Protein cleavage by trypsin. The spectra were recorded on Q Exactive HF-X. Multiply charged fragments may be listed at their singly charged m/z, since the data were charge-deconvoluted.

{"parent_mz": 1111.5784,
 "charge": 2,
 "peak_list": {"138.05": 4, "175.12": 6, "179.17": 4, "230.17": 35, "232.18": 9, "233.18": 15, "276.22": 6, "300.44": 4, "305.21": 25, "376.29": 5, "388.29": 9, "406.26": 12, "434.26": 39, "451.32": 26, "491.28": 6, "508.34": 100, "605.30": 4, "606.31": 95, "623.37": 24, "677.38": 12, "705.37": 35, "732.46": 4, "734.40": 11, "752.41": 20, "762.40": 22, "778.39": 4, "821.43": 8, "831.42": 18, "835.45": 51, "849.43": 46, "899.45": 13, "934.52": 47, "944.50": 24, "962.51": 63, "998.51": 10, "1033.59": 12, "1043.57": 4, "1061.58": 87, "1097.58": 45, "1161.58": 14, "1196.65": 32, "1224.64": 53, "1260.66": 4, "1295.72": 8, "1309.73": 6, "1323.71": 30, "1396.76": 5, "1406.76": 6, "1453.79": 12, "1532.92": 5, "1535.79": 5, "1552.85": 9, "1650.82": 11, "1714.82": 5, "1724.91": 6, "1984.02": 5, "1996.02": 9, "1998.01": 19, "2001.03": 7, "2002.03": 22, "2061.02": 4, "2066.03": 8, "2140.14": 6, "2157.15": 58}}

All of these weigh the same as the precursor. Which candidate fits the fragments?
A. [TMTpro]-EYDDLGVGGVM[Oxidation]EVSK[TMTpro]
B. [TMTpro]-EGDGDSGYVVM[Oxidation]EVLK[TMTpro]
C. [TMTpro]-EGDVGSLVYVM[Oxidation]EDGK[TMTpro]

Candidate C.

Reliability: near certain
Assigned peaks:
ion	m/z
y1	451.32
y2	508.34
y3	623.37
y4	752.41
y5	899.45
y6	998.51
y7	1161.58
y8	1260.66
b1	434.26
b2	491.28
b3	606.31
b4	705.37
b5	762.40
b6	849.43
b7	962.51
b8	1061.58
b9	1224.64
b10	1323.71
b13	1714.82
y4-18	734.40
y5-64	835.45
y7-64	1097.58
y9-64	1309.73
y10-64	1396.76
y11-64	1453.79
y12-64	1552.85
y14-64	1724.91
b6-18	831.42
b7-18	944.50
b8-18	1043.57
b11-64	1406.76
b12-64	1535.79
b13-64	1650.82
a1	406.26
a4	677.38
a6	821.43
a7	934.52
a8	1033.59
a9	1196.65
a10	1295.72
whole tag	305.21